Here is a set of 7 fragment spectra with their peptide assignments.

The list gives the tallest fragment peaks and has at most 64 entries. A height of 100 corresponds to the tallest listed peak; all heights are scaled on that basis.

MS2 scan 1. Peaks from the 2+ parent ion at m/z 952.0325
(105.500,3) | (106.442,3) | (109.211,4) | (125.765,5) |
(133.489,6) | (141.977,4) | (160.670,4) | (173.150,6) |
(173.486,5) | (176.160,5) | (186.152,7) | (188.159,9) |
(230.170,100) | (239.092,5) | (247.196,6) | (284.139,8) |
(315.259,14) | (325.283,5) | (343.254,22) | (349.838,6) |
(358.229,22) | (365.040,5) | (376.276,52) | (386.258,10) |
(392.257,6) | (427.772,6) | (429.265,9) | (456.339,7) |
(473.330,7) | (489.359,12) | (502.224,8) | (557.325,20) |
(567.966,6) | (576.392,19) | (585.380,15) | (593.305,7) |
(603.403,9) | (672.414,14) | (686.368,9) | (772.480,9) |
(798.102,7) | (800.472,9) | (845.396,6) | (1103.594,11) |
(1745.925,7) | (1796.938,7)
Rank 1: [+229.1629]-LIESQPWEDSLK[+229.1629], probability 0.99
Mods: a TMT 6/10/11-plex tag on the N-terminus and a TMT 6/10/11-plex tag on K12
Protein's organism: Homo sapiens
Peaks accounted for: 230.170 [whole tag], 315.259 [a1], 343.254 [b1], 376.276 [y1], 456.339 [b2], 489.359 [y2], 576.392 [y3], 585.380 [b3], 672.414 [b4], 772.480 [a5], 800.472 [b5], 1103.594 [y7]

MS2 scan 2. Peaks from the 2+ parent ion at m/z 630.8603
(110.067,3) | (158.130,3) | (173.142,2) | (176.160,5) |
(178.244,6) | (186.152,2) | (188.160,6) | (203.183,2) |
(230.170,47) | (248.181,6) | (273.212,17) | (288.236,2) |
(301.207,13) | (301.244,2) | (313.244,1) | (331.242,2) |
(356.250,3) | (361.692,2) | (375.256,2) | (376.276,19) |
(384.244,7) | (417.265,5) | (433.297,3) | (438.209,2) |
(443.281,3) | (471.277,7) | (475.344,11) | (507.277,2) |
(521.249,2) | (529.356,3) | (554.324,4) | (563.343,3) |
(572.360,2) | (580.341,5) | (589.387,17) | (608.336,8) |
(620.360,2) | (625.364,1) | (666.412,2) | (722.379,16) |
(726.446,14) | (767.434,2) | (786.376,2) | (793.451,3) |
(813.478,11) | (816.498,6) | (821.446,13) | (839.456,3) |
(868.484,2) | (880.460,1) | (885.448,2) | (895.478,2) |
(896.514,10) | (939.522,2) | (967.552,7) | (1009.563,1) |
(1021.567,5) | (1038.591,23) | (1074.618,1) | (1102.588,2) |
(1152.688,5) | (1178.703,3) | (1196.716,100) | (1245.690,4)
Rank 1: [+229.1629]-AM[+15.9949]SHNVK[+229.1629], probability 0.99
Mods: a TMT 6/10/11-plex tag on the N-terminus, oxidation on M2 and a TMT 6/10/11-plex tag on K7
Protein's organism: Homo sapiens
Peaks accounted for: 230.170 [whole tag], 273.212 [a1], 301.207 [b1], 376.276 [y1], 384.244 [b2-64], 438.209 [int. SHNV], 471.277 [b3-64], 475.344 [y2], 507.277 [a3], 572.360 [y3-17], 589.387 [y3], 608.336 [b4-64], 722.379 [b5-64], 726.446 [y4], 786.376 [b5], 813.478 [y5], 821.446 [b6-64], 885.448 [b6], 896.514 [y6-64]

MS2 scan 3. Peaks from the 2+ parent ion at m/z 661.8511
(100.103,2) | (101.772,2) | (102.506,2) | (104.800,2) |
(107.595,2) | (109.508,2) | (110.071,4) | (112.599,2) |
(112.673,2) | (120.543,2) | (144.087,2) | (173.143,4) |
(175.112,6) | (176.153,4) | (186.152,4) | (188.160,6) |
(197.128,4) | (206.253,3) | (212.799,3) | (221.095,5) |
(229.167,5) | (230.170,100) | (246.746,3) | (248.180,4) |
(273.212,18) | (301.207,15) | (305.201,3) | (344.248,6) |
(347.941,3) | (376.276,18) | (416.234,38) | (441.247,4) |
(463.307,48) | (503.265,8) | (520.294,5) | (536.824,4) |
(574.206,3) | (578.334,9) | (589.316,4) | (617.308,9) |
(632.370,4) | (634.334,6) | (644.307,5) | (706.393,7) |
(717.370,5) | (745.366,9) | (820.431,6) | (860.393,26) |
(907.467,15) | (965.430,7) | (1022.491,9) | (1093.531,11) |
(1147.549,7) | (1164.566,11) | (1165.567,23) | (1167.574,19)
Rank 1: [+229.1629]-ADSNQDSK[+229.1629], probability 0.99
Mods: a TMT 6/10/11-plex tag on the N-terminus and a TMT 6/10/11-plex tag on K8
Protein's organism: Homo sapiens
Peaks accounted for: 230.170 [whole tag], 273.212 [a1], 301.207 [b1], 376.276 [y1], 416.234 [b2], 463.307 [y2], 503.265 [b3], 578.334 [y3], 589.316 [a4], 617.308 [b4], 706.393 [y4], 717.370 [a5], 745.366 [b5], 820.431 [y5], 860.393 [b6], 907.467 [y6], 1022.491 [y7]

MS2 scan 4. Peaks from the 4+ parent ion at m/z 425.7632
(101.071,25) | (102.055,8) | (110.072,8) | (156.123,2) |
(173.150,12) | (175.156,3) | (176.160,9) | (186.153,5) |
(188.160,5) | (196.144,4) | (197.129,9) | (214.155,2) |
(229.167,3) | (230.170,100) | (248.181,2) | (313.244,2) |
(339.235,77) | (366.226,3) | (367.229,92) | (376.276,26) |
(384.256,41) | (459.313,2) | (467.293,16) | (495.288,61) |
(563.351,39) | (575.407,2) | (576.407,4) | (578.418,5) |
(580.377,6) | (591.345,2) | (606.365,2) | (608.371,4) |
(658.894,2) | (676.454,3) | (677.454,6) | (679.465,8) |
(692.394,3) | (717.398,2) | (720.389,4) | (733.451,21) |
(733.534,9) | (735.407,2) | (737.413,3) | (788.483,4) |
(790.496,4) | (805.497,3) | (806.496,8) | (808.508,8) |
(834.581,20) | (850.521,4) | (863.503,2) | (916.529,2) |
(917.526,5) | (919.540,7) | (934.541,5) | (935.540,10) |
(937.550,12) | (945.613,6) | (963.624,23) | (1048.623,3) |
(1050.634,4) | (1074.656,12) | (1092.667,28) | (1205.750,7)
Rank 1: [+229.1629]-HQLEETK[+229.1629]K[+229.1629], probability 0.99
Mods: a TMT 6/10/11-plex tag on the N-terminus, a TMT 6/10/11-plex tag on K7 and a TMT 6/10/11-plex tag on K8
Protein's organism: Homo sapiens
Peaks accounted for: 101.071 [immonium Q], 102.055 [immonium E], 110.072 [immonium H], 230.170 [whole tag], 339.235 [a1], 367.229 [b1], 376.276 [y1], 459.313 [int. TK[+229.1629]], 467.293 [a2], 495.288 [b2], 580.377 [a3], 591.345 [b3-17], 608.371 [b3], 658.894 [y7-17^2+], 717.398 [int. EETK[+229.1629]], 720.389 [b4-17], 733.534 [y2], 737.413 [b4], 834.581 [y3], 850.521 [precursor^2+], 945.613 [y4-18], 963.624 [y4], 1074.656 [y5-18], 1092.667 [y5], 1205.750 [y6]

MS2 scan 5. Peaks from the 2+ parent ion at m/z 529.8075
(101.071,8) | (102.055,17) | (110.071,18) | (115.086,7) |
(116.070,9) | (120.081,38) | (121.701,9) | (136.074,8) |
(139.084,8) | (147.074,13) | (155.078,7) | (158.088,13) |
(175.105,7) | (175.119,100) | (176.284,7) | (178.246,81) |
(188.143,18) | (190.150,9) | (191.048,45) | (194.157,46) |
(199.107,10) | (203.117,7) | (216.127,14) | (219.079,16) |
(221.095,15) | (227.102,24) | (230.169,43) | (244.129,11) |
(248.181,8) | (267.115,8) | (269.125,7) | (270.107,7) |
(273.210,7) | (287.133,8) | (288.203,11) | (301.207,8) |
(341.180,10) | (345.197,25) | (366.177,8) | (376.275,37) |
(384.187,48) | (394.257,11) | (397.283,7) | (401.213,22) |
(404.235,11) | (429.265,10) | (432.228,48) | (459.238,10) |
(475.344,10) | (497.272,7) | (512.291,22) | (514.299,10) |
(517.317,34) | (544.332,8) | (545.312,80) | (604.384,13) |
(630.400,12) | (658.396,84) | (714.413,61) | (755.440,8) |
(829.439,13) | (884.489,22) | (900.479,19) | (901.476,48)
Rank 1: [+229.1629]-DSILPER, probability 0.98
Mods: a TMT 6/10/11-plex tag on the N-terminus
Protein's organism: Homo sapiens
Peaks accounted for: 102.055 [immonium E], 175.119 [y1], 199.107 [int. PE-28], 227.102 [int. PE], 230.169 [whole tag], 287.133 [y2-17], 345.197 [b1], 384.187 [y3-17], 401.213 [y3], 404.235 [a2], 432.228 [b2], 497.272 [y4-17], 514.299 [y4], 517.317 [a3], 545.312 [b3], 630.400 [a4], 658.396 [b4], 714.413 [y6], 884.489 [b6]

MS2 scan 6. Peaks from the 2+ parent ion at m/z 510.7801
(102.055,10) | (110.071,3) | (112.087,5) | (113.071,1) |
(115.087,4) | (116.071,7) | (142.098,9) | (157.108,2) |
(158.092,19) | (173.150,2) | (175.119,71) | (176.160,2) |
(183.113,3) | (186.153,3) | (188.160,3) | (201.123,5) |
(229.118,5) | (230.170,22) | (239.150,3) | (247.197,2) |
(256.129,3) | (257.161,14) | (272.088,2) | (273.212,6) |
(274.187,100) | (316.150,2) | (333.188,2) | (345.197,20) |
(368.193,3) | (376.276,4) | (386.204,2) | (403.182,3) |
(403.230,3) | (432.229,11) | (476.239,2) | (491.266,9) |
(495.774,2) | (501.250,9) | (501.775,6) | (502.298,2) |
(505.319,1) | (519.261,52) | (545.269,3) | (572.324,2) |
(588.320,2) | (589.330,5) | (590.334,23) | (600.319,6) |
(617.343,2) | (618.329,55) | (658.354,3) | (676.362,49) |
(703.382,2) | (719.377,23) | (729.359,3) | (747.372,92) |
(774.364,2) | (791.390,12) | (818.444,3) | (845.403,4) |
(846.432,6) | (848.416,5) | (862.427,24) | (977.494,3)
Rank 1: [+229.1629]-DSSVEVR, probability 0.99
Mods: a TMT 6/10/11-plex tag on the N-terminus
Protein's organism: Homo sapiens
Peaks accounted for: 102.055 [immonium E], 112.087 [immonium R-17], 157.108 [y1-18], 158.092 [y1-17], 175.119 [y1], 201.123 [int. VE-28], 229.118 [int. VE], 230.170 [whole tag], 257.161 [y2-17], 274.187 [y2], 316.150 [int. SVE], 345.197 [b1], 386.204 [y3-17], 403.182 [int. SSVE], 403.230 [y3], 432.229 [b2], 491.266 [a3], 501.250 [b3-18], 501.775 [precursor-18^2+], 502.298 [y4], 519.261 [b3], 589.330 [y5], 590.334 [a4], 600.319 [b4-18], 618.329 [b4], 658.354 [y6-18], 676.362 [y6], 719.377 [a5], 729.359 [b5-18], 747.372 [b5]

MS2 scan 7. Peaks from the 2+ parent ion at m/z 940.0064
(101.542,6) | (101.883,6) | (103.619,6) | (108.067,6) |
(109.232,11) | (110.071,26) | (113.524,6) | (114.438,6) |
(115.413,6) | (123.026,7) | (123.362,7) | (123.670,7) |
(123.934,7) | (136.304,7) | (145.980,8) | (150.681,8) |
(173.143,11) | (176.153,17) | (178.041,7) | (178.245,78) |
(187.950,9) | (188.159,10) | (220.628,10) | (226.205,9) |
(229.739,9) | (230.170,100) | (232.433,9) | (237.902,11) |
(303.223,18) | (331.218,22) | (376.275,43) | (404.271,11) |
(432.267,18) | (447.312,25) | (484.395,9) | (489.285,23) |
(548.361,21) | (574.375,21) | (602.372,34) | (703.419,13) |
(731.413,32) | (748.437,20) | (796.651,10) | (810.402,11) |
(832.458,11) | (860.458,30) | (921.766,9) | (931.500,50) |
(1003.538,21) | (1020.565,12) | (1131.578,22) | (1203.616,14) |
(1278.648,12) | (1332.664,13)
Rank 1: [+229.1629]-TTGLEEAAEAETAK[+229.1629], probability 0.99
Mods: a TMT 6/10/11-plex tag on the N-terminus and a TMT 6/10/11-plex tag on K14
Protein's organism: Homo sapiens
Peaks accounted for: 230.170 [whole tag], 303.223 [a1], 331.218 [b1], 376.275 [y1], 404.271 [a2], 432.267 [b2], 447.312 [y2], 489.285 [b3], 548.361 [y3], 574.375 [a4], 602.372 [b4], 703.419 [a5], 731.413 [b5], 748.437 [y5], 832.458 [a6], 860.458 [b6], 931.500 [b7], 1131.578 [b9]

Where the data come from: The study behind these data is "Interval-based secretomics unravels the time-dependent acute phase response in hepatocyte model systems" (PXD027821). The sample was obtained from Homo sapiens. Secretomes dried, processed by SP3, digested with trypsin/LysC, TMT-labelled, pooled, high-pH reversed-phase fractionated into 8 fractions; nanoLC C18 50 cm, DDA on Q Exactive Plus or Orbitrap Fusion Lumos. Proteolytic enzyme: trypsin.